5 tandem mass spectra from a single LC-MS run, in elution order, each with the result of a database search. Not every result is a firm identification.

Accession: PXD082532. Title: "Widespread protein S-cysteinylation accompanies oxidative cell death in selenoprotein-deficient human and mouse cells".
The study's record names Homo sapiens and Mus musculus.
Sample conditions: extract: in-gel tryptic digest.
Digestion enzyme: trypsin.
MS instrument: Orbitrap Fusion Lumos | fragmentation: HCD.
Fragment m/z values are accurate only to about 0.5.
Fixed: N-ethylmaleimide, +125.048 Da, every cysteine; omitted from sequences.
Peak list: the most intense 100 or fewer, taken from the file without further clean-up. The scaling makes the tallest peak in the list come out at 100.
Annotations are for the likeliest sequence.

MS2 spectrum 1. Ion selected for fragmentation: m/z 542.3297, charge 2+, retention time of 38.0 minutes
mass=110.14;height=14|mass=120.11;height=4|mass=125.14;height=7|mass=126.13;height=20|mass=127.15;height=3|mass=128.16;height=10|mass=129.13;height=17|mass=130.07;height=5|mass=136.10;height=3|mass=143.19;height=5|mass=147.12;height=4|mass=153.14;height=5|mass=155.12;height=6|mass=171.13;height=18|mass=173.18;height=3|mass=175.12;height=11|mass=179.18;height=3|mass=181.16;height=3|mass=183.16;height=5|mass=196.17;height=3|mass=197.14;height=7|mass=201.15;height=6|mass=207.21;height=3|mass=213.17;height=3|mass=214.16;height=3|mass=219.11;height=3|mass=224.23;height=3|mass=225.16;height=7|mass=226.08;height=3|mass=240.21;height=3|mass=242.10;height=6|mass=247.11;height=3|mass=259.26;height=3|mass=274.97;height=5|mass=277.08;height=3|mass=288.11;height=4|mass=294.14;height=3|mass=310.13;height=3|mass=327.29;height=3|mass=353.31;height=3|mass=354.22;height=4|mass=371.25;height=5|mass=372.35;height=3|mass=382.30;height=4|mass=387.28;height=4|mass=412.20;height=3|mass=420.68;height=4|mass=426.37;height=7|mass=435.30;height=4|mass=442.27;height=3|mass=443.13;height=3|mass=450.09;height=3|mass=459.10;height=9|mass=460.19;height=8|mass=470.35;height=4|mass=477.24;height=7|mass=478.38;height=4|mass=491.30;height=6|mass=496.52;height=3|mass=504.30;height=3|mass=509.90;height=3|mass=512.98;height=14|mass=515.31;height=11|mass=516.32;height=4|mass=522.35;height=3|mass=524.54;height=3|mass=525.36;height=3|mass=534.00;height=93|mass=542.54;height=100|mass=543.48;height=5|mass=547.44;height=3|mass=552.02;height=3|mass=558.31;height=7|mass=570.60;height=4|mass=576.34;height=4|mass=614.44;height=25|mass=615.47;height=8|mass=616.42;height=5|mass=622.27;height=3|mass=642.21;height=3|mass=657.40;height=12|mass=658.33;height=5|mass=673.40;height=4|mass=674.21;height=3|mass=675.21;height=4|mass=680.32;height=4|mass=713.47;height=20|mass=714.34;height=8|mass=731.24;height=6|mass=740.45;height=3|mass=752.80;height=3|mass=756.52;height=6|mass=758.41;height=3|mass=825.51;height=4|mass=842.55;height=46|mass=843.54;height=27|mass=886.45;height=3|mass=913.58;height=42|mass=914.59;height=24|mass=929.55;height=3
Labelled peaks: {"175.12": "y1", "387.28": "y3", "515.31": "y4", "614.44": "y5", "713.47": "y6", "842.55": "y7", "913.58": "y8", "171.13": "b1", "242.10": "b2", "371.25": "b3", "470.35": "b4", "825.51": "y7-NH3", "224.23": "b2-H2O", "225.16": "b2-NH3", "354.22": "b3-NH3", "143.19": "a1", "214.16": "a2", "516.32": "y4 iso1", "615.47": "y5 iso1", "714.34": "y6 iso1", "843.54": "y7 iso1", "914.59": "y8 iso1"}
Rank 1: (+42.01)-KAEVVQVIR
How sure: 0.90

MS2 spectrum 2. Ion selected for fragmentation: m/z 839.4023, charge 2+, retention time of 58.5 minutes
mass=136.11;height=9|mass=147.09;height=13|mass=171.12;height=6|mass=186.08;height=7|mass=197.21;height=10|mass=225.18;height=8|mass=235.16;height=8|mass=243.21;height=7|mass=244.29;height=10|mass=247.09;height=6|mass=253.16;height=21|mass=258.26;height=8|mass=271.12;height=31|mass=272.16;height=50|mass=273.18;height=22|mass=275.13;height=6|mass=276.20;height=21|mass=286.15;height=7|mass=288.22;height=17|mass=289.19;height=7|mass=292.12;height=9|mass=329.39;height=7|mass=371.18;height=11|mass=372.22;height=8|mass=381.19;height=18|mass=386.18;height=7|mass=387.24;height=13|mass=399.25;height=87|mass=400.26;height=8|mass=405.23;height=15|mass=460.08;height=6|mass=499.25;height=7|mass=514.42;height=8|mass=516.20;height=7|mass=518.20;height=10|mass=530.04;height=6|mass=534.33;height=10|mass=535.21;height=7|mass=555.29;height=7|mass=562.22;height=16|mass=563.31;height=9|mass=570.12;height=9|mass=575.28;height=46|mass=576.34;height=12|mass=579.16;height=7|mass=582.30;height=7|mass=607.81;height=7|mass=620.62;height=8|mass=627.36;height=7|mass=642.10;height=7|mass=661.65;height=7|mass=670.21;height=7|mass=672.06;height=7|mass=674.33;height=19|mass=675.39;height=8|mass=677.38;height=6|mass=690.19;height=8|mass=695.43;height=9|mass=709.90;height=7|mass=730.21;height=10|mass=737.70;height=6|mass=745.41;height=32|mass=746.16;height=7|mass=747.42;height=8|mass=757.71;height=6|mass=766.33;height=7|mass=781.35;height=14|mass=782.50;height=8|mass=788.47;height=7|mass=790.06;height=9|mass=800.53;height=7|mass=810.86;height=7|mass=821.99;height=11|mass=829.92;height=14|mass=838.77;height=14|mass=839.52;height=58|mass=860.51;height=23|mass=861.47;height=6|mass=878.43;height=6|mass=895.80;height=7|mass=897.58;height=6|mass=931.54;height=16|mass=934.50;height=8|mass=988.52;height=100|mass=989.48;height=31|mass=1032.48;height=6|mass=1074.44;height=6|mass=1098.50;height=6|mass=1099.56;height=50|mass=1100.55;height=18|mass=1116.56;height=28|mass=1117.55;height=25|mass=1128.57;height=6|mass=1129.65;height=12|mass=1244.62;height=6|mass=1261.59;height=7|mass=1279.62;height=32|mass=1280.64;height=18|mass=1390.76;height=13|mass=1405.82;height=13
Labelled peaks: {"147.09": "y1", "276.20": "y2", "405.23": "y3", "518.20": "y4", "575.28": "y5", "674.33": "y6", "745.41": "y7", "860.51": "y8", "931.54": "y9", "988.52": "y10", "1116.56": "y11", "1279.62": "y12", "271.12": "b2", "399.25": "b3", "562.22": "b4", "690.19": "b5", "747.42": "b6", "387.24": "y3-H2O", "1098.50": "y11-H2O", "1099.56": "y11-NH3", "1261.59": "y12-H2O", "695.43": "y13-H2O^2", "253.16": "b2-H2O", "381.19": "b3-H2O", "730.21": "b6-NH3", "243.21": "a2", "371.18": "a3", "534.33": "a4", "136.11": "immonium Y", "400.26": "b3 iso1", "576.34": "y5 iso1", "675.39": "y6 iso1", "861.47": "y8 iso1", "989.48": "y10 iso1", "1100.55": "y11-NH3 iso1", "1117.55": "y11 iso1", "1280.64": "y12 iso1"}
Rank 1: (+42.01)-IDQYQGADAVGLEEK
How sure: 0.75

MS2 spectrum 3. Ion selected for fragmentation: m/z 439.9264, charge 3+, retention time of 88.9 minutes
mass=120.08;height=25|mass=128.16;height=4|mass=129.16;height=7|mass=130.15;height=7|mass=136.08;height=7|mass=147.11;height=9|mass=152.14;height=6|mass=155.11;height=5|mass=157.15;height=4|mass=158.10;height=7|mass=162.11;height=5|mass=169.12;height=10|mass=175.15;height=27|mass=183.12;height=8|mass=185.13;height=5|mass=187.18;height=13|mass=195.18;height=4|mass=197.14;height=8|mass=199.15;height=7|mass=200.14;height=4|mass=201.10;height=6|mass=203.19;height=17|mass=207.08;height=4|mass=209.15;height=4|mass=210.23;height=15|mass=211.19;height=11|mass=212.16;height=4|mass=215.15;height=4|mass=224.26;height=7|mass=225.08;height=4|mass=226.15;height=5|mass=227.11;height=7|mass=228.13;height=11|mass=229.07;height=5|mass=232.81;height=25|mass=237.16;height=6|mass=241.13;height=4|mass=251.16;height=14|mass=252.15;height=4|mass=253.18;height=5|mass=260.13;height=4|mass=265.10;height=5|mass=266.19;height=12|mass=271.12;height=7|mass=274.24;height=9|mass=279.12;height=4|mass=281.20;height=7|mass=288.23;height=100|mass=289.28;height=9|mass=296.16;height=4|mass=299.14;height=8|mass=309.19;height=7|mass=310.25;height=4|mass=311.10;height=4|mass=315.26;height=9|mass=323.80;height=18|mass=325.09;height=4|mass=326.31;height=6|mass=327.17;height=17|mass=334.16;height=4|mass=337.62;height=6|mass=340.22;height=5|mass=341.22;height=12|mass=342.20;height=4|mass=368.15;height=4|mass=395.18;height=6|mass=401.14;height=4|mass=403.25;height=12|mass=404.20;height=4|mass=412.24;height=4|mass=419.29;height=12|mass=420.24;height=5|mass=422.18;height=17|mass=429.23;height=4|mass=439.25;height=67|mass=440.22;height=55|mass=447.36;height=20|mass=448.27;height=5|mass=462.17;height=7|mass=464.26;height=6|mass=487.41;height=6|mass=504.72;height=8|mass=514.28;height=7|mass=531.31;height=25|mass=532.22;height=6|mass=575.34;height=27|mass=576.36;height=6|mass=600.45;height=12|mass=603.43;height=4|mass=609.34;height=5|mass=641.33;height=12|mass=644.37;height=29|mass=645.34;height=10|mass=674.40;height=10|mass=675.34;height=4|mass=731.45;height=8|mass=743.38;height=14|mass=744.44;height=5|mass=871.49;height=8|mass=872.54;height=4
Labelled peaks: {"175.15": "y1", "288.23": "y2", "403.25": "y3", "531.31": "y4", "266.19": "y4^2", "644.37": "y5", "743.38": "y6", "871.49": "y7", "504.72": "y8^2", "197.14": "b2", "447.36": "b4", "575.34": "b5", "674.40": "b6", "157.15": "y1-H2O", "169.12": "a2", "419.29": "a4", "404.20": "y3 iso1", "448.27": "b4 iso1", "532.22": "y4 iso1", "576.36": "b5 iso1", "645.34": "y5 iso1", "675.34": "b6 iso1", "744.44": "y6 iso1", "872.54": "y7 iso1"}
Rank 1: (+26.02)-LGLHQVLQDLR
How sure: 0.85

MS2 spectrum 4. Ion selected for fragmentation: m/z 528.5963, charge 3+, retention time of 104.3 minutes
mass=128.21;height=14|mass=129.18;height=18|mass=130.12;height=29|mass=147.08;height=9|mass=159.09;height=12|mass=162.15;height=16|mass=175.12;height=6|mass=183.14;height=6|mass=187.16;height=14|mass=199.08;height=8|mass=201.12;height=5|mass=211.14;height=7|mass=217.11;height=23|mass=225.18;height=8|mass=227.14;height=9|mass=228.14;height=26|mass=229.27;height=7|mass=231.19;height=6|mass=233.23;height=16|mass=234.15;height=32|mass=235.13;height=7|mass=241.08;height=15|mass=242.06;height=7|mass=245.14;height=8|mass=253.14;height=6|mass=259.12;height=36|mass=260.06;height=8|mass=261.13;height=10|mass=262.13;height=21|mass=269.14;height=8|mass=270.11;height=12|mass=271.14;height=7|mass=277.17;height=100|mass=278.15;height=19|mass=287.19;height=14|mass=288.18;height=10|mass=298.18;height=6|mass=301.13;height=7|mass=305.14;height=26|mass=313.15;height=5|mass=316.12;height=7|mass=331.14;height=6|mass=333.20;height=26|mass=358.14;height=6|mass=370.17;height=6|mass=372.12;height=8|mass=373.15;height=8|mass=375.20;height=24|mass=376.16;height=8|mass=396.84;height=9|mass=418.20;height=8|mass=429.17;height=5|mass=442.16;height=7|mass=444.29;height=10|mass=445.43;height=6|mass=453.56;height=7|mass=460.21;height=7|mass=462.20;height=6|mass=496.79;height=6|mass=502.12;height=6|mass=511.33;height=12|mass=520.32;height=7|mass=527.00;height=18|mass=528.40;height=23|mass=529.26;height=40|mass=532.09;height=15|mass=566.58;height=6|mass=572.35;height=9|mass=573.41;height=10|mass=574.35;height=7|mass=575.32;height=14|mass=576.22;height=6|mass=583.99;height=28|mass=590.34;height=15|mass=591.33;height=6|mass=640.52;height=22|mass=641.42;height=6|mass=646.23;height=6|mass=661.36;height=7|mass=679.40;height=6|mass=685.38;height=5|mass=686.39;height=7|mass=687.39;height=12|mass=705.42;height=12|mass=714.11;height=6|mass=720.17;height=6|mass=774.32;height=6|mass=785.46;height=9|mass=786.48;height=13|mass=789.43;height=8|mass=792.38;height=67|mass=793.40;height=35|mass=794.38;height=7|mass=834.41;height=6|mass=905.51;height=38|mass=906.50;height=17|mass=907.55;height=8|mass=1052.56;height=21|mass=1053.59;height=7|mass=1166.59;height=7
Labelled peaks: {"147.08": "y1", "333.20": "y2", "462.20": "y3", "590.34": "y4", "705.42": "y5", "905.51": "y7", "1052.56": "y8", "1166.59": "y9", "583.99": "y9^2", "640.52": "y10^2", "714.11": "y11^2", "305.14": "b2", "418.20": "b3", "679.40": "b5", "129.18": "y1-H2O", "572.35": "y4-H2O", "687.39": "y5-H2O", "661.36": "b5-H2O", "277.17": "a2", "130.12": "y1-NH3 or a1", "396.84": "y6^2 or b6^2", "444.29": "y3-H2O or y7-H2O^2", "792.38": "y6 or b6", "159.09": "immonium W", "591.33": "y4 iso1", "906.50": "y7 iso1", "1053.59": "y8 iso1"}
Rank 1: (+42.01)-DFINFISDKEWK
How sure: 0.75

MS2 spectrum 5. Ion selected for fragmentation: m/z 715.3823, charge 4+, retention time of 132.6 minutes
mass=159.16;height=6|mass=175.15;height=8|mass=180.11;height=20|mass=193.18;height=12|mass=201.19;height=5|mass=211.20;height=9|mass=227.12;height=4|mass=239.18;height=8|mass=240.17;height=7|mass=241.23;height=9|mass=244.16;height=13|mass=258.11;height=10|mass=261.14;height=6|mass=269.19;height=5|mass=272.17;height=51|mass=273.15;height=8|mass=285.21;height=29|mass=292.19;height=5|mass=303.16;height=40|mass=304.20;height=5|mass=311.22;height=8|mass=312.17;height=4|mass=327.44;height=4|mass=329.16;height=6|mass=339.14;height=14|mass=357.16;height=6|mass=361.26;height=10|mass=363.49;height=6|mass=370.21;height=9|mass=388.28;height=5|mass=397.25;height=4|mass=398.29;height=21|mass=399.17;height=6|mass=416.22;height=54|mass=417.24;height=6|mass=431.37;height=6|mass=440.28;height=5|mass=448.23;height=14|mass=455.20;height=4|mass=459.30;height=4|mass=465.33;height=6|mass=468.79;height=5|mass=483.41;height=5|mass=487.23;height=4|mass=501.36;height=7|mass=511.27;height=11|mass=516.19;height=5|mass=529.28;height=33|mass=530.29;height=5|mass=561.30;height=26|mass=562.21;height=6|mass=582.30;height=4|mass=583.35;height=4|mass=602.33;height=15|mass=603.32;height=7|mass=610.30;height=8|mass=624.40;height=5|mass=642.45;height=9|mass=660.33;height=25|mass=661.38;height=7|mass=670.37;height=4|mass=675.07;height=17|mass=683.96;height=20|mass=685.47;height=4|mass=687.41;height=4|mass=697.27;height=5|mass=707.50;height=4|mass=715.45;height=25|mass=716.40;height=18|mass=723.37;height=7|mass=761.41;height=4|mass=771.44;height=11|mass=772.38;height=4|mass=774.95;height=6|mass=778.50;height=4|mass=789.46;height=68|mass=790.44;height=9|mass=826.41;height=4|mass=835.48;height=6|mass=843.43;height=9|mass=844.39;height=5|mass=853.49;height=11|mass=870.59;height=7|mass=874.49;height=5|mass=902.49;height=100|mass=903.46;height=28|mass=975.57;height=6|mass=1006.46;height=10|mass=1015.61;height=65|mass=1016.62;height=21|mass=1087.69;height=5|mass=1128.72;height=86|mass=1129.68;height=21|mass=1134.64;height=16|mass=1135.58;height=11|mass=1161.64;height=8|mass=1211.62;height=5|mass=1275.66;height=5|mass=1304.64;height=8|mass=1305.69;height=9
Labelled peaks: {"175.15": "y1", "272.17": "y2", "602.33": "y5", "843.43": "y7", "1006.46": "y8", "1134.64": "y10", "1304.64": "y12", "258.11": "b3", "357.16": "b4", "853.49": "b10", "642.45": "b14^2", "370.21": "y3-NH3", "826.41": "y7-NH3", "339.14": "b4-H2O", "707.50": "b8-H2O", "835.48": "b10-H2O", "603.32": "y5 iso1", "844.39": "y7 iso1", "1135.58": "y10 iso1"}
Rank 1: (+42.01)-AGSVPSLAAGLLFGSLAGLGAYQLSQDPR
How sure: 0.40